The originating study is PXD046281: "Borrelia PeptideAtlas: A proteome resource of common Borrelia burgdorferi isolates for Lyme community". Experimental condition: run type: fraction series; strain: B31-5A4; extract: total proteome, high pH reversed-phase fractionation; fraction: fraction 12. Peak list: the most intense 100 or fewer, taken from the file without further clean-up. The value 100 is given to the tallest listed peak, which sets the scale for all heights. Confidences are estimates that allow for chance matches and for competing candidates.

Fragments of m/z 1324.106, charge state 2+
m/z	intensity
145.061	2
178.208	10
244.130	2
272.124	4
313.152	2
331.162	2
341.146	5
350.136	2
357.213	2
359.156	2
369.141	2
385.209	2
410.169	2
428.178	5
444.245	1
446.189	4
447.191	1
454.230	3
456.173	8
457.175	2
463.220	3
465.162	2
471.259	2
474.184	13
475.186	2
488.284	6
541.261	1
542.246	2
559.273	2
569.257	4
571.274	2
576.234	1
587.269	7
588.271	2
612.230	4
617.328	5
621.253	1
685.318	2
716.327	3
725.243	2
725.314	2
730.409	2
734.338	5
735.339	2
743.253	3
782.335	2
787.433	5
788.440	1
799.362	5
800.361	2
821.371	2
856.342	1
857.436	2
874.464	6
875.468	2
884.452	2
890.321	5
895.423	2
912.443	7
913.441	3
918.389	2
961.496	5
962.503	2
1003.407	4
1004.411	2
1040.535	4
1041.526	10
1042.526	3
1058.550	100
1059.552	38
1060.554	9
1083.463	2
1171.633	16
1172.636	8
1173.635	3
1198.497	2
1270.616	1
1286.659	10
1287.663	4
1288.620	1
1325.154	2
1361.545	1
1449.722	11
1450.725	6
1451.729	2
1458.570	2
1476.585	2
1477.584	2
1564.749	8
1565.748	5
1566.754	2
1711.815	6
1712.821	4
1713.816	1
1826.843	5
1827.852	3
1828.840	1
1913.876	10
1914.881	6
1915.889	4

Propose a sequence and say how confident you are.
DSN[Deamidated]GVIFSDFDYDIPSSGLENNIK [0.99]

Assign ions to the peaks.
int SG at 145.061; int N[Deamidated]GV at 272.124; int FSD at 350.136; y3-NH3 at 357.213; int SN[Deamidated]GV at 359.156; int N[Deamidated]GVI at 385.209; a5 at 446.189; a5 isotope at 447.191; b5-H2O at 456.173; b5-H2O isotope at 457.175; int IFSD at 463.220; int SDFD at 465.162; y4-NH3 at 471.259; b5 at 474.184; b5 isotope at 475.186; y4 at 488.284; a6 at 559.273; b6-H2O at 569.257; int PSSGLE at 571.274; b6 at 587.269; b6 isotope at 588.271; y5 at 617.328; b7-H2O at 716.327; y6 at 730.409; b7 at 734.338; b7 isotope at 735.339; y7 at 787.433; y7 isotope at 788.440; b8 at 821.371; y8-NH3 at 857.436; y8 at 874.464; y8 isotope at 875.468; b9-H2O at 918.389; y9 at 961.496; y9 isotope at 962.503; y10-H2O at 1040.535; y10-NH3 at 1041.526; y10-NH3 isotope at 1042.526; y10 at 1058.550; y10 isotope at 1059.552; y10 2nd isotope at 1060.554; b10 at 1083.463; y11 at 1171.633; y11 isotope at 1172.636; y11 2nd isotope at 1173.635; b11 at 1198.497; y12 at 1286.659; y12 isotope at 1287.663; b12 at 1361.545; y13 at 1449.722; y13 isotope at 1450.725; y13 2nd isotope at 1451.729; b13-H2O at 1458.570; b13 at 1476.585; b13 isotope at 1477.584; y14 at 1564.749; y14 isotope at 1565.748; y14 2nd isotope at 1566.754; y15 at 1711.815; y15 isotope at 1712.821; y15 2nd isotope at 1713.816; y16 at 1826.843; y16 isotope at 1827.852; y16 2nd isotope at 1828.840; y17 at 1913.876; y17 isotope at 1914.881; y17 2nd isotope at 1915.889